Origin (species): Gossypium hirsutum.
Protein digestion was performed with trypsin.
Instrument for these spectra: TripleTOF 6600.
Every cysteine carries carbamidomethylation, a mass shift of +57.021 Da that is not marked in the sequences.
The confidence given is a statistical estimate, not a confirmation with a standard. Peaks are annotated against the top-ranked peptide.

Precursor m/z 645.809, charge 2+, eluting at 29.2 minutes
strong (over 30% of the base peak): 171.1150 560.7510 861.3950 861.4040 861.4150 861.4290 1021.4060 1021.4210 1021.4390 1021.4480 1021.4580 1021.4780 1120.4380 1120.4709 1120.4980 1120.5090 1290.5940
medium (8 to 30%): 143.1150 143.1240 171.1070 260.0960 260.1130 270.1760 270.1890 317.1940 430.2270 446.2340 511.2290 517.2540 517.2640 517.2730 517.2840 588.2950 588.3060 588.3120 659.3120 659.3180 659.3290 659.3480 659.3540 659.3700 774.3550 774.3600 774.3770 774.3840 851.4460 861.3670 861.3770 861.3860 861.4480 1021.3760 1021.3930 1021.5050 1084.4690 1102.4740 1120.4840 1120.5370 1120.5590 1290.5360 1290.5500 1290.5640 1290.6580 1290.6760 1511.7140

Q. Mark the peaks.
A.
* 317.1940 = y3+
* 446.2340 = y4+
* 517.2730 = y5+
* 588.3120 = y6+
* 659.3480 = y7+
* 774.3770 = y8+
* 861.4040 = y9+
* 1021.4390 = y10+
* 511.2290 = y10++
* 1120.5090 = y11+
* 560.7510 = y11++
* 171.1150 = b2+
* 270.1760 = b3+
* 517.2540 = b5+
* 774.3550 = b8+
* 1102.4740 = y11-H2O+

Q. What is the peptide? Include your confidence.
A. GIVCSDAAAEAAR (firm)

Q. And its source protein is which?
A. Poly [ADP-ribose] polymerase (LOC107959367, A0A1U8PIA4), residues 700 to 712; the same sequence is also encoded elsewhere (other genes: 1).

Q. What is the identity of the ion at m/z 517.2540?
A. Peak m/z 517.2540 -> b5+: the first 5 residues (GIVCS), charge 1+.